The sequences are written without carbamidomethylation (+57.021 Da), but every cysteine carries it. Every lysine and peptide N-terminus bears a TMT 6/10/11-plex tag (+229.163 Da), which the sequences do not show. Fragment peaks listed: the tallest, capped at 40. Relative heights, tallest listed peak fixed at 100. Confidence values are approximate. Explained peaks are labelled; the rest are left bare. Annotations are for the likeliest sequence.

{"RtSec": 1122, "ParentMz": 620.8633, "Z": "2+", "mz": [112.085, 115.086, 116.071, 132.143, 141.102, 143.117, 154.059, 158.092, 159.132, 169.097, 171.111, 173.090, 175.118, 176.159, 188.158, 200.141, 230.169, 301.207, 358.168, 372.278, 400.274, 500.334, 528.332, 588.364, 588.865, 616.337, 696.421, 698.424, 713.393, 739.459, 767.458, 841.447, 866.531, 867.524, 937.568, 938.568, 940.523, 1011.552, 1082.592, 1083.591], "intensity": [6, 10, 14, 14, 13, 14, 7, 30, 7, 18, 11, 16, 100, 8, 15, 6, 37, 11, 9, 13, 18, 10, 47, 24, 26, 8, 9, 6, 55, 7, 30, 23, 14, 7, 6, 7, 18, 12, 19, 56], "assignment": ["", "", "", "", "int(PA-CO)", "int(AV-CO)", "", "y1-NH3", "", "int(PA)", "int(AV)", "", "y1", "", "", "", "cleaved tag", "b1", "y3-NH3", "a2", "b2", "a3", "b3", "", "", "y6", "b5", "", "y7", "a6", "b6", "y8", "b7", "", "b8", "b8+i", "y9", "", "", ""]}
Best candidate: AVQPAAVAER, probability 99%
Modifications: only the fixed ones
Elemental formula: C51[13C]4H94N15[15N]O16
Calculated monoisotopic mass: 1239.7138 Da
Bonds covered: 9 of 9
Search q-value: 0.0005
Protein match: Amino acid transporter transmembrane domain-containing protein (HaLaN_15786, A0A699Z9R3)
Observed mass: 1239.712 Da

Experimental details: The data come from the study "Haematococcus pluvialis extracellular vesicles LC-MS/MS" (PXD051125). EVs isolated from culture medium; proteins extracted with an exosome protein kit, reduced with DTT, alkylated with iodoacetamide, trypsin digested, C18 desalted, TMT labelled, HPLC fractionated, LC-MS/MS, MaxQuant. Proteins were cut into peptides with trypsin.